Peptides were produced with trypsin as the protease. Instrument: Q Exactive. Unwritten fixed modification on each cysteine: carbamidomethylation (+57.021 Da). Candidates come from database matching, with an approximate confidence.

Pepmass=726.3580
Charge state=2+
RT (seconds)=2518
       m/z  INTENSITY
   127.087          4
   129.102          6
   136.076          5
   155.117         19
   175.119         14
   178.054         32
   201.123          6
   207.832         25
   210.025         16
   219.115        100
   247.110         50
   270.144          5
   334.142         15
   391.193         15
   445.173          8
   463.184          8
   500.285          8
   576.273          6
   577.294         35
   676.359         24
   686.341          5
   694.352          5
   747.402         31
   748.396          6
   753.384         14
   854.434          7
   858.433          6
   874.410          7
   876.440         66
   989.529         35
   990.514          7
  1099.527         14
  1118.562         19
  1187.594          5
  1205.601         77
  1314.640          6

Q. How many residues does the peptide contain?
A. Peptide length = 13 residues.

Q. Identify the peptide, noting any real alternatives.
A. M[Oxidation]VSEIEAVSVSER, firm, 99%

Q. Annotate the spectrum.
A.
m/z 175.119: y1
m/z 219.115: a2
m/z 247.110: b2
m/z 270.144: b3-64
m/z 334.142: b3
m/z 391.193: y3
m/z 445.173: b4-18
m/z 463.184: b4
m/z 576.273: b5
m/z 577.294: y5
m/z 676.359: y6
m/z 694.352: prec-64^2
m/z 747.402: y7
m/z 858.433: y8-18
m/z 876.440: y8
m/z 989.529: y9
m/z 1118.562: y10
m/z 1187.594: y11-18
m/z 1205.601: y11

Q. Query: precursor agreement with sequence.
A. The deviation from the calculated m/z of 726.3560 is +2.8 ppm.

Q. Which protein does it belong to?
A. YbaB/EbfC DNA-binding family protein (RAM_47800, A0A9R0PJ49), residues 25 to 37.

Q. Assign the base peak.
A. Identity of m/z 219.115: a2 - the first 2 residues (MV), charge 1+, minus CO.

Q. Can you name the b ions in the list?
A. b2, b3, b4 and b5.